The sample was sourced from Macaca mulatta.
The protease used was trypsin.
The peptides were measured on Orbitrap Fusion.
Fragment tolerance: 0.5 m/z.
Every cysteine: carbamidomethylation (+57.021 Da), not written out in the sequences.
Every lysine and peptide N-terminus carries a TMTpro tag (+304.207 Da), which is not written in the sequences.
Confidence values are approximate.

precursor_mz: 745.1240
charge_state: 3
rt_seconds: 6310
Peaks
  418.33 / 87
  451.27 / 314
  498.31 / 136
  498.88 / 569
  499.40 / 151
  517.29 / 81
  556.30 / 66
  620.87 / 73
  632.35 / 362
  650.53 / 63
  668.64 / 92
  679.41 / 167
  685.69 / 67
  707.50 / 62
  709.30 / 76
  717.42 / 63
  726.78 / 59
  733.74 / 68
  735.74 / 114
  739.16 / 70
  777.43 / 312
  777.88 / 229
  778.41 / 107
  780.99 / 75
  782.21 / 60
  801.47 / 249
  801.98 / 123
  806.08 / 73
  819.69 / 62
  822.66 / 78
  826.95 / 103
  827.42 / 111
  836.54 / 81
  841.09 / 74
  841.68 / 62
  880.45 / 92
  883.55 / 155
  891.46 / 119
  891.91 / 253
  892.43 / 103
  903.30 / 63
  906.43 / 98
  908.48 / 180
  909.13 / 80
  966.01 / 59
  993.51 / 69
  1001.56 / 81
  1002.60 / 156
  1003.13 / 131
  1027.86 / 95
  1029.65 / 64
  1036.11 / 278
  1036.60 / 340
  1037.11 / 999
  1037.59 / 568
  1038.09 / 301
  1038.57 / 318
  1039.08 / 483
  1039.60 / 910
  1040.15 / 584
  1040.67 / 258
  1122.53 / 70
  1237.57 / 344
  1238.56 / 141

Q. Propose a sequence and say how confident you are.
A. LVDTFLEDIKK (99%)

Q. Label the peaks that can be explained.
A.
y1 451.27
y2 883.55
y3^2+ 498.88
y4^2+ 556.30
y5^2+ 620.87
y8^2+ 801.47
y10^2+ 908.48
b1 418.33
b2 517.29
b3 632.35
b5 880.45
b6 993.51
b7 1122.53
b8 1237.57
b10^2+ 891.91
prec-H2O^3+ 739.16
b8 iso1 1238.56